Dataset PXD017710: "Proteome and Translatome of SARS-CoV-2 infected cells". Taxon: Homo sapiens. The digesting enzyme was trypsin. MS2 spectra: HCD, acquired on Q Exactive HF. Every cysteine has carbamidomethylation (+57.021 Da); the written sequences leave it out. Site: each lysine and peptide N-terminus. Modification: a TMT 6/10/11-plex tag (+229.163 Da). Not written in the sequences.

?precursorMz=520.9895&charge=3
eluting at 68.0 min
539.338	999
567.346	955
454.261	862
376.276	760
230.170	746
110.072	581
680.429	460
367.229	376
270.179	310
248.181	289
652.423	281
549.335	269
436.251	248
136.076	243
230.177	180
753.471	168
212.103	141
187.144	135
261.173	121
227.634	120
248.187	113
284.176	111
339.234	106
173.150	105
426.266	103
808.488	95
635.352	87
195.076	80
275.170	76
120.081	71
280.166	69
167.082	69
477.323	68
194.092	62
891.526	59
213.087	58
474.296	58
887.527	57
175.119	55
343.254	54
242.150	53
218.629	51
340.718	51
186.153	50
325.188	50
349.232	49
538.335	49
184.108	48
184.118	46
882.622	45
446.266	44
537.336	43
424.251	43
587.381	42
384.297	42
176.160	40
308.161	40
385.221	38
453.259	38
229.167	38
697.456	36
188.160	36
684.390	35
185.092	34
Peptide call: HSLLQTLYK
Probability correct: 0.99
Other candidates: -
Modifications: only the fixed ones
Calculated mass: 1559.9441 Da
Precursor error: +1.6 ppm
Explained intensity: 73%
From protein: Ran GTPase-activating protein 1 (RANGAP1, P46060)
Protein positions: 578-586
Observed mass: 1559.947 Da
Residues whose order the peaks leave open: none
Peak assignments:
110.072 imm(H)
136.076 imm(Y)
184.118 b1++
218.629 b2-H2O++
227.634 b2++
230.170 cleaved tag
242.150 internal LQ
275.170 b3-H2O++
284.176 b3++
339.234 a1
340.718 b4++
367.229 b1
376.276 y1
426.266 a2
436.251 b2-H2O
446.266 b6-H2O++
454.261 b2
539.338 y2
549.335 b3-H2O
567.346 b3
652.423 y3
680.429 b4
753.471 y4
808.488 b5
891.526 b6-H2O